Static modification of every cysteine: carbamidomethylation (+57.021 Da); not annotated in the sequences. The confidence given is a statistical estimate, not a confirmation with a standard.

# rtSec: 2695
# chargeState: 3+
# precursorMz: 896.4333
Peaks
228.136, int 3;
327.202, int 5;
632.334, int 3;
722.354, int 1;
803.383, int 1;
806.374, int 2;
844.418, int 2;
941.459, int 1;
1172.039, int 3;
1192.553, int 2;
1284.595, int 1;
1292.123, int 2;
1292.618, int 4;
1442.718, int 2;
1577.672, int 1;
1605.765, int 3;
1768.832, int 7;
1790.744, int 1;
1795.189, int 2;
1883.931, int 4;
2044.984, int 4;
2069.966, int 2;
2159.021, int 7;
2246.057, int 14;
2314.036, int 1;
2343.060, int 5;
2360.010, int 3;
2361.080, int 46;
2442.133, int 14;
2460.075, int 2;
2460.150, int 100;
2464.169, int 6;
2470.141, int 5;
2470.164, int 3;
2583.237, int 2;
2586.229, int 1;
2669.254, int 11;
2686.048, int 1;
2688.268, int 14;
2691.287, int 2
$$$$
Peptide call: NIVDSNYLYYHLNFSPDNKNEK
Est. probability: 0.99
Modified residues: none
Elemental formula: C121H175N31O39
Calculated mass: 2686.2663 Da
Error: +4.4 ppm
Matched intensity: 76%
Backbone bonds with an ion: 12 of 21
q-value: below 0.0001
Observed mass: 2686.278 Da
Stretches of unproven order: N1-I2, H11-L12, N13-S15, P16-D17, N18-K22
Interpreted peaks: b2 = 228.136 | b3 = 327.202 | y5 = 632.334 | y13(2+) = 803.383 | b7 = 806.374 | y7 = 844.418 | y15(2+) = 941.459 | y19-H2O(2+) = 1172.039 | y10 = 1192.553 | y12 = 1442.718 | y13 = 1605.765 | y14 = 1768.832 | y16 = 2044.984 | y17 = 2159.021 | y18 = 2246.057 | y19-H2O = 2343.060 | y19 = 2361.080 | y20-H2O = 2442.133 | y20 = 2460.150

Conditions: The sample was sourced from Chryseobacterium nematophagum. Sample conditions: material: culture supernatant (secreted proteins); genotype: wild type; time: overnight culture; extract: TCA precipitation. The protein sample was treated with trypsin for digestion. These spectra were measured on timsTOF HT.